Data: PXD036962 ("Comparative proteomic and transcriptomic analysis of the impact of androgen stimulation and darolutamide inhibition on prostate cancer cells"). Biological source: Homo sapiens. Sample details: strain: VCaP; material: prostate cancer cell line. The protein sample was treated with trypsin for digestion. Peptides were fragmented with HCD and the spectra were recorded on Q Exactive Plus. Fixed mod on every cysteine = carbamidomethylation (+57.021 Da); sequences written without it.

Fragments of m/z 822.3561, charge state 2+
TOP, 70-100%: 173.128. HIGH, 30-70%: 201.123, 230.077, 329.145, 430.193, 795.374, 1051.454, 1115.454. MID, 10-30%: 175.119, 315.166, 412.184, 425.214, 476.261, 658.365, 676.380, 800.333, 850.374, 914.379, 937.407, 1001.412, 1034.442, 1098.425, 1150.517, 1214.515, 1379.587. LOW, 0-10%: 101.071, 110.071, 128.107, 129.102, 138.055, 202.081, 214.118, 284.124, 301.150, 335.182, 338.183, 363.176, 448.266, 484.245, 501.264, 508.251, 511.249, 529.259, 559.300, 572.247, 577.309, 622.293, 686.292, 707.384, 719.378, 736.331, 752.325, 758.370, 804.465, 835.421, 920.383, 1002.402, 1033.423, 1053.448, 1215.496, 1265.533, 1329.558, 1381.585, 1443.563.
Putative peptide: TVNDVNSNNNM(ox)SYR (confidence 99%)
Mods: oxidation on M11 | Formula: C64H102N22O27S | Bonds covered: 12 of 13 | Source protein: Activating transcription factor 7-interacting protein 1 (ATF7IP, Q6VMQ6) | Location: 677-690 | Precursor neutral mass: 1642.698 Da | Order taken from the database: T1-V2
Identified fragments: [(173.128, "a2+"), (1051.454, "y9-CH4SO+"), (201.123, "b2+"), (1115.454, "y9+"), (230.077, "internal ND"), (430.193, "b4+"), (329.145, "internal VND"), (1001.412, "y8+"), (937.407, "y8-CH4SO+"), (175.119, "y1+"), (425.214, "y3+"), (850.374, "y7-CH4SO+"), (914.379, "y7+"), (1379.587, "y12-CH4SO+"), (412.184, "b4-H2O+"), (1098.425, "y9-NH3+"), (1150.517, "y10-CH4SO+"), (800.333, "y6+"), (315.166, "b3+"), (1214.515, "y10+"), (338.183, "y2+"), (301.150, "internal VNS"), (202.081, "internal NS"), (686.292, "y5+"), (572.247, "y4+"), (214.118, "internal VN"), (501.264, "a5+"), (622.293, "y5-CH4SO+"), (508.251, "y4-CH4SO+"), (529.259, "b5+"), (511.249, "b5-H2O+"), (1329.558, "y11+")]